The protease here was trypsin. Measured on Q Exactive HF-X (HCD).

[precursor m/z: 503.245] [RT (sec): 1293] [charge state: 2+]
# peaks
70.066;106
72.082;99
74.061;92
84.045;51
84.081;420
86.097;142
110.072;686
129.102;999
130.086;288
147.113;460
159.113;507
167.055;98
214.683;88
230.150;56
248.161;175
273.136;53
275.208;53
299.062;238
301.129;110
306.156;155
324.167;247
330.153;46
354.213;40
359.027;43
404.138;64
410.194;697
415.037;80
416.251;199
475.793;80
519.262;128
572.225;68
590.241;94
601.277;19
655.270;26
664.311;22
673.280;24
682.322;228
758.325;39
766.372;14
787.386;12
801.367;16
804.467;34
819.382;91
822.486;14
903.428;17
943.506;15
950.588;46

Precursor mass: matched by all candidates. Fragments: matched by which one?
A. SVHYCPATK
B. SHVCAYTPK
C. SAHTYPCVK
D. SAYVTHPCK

SVHYCPATK, candidate A.

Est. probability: 99%
Annotation: 129.102 y1-H2O+, 410.194 y7++, 110.072 immonium H, 159.113 a2+, 147.113 y1+, 84.081 immonium K-NH3, 130.086 y1-NH3+, 324.167 b3+, 682.322 y6+, 416.251 y4+, 248.161 y2+, 306.156 b3-H2O+, 519.262 y5+, 301.129 internal HY, 70.066 immonium P, 72.082 immonium V, 590.241 b5+, 74.061 immonium T, 819.382 y7+, 572.225 b5-H2O+, 404.138 internal HYC, 230.150 y2-H2O+, 273.136 internal HY-CO, 758.325 b7+, 664.311 y6-H2O+, 801.367 y7-H2O+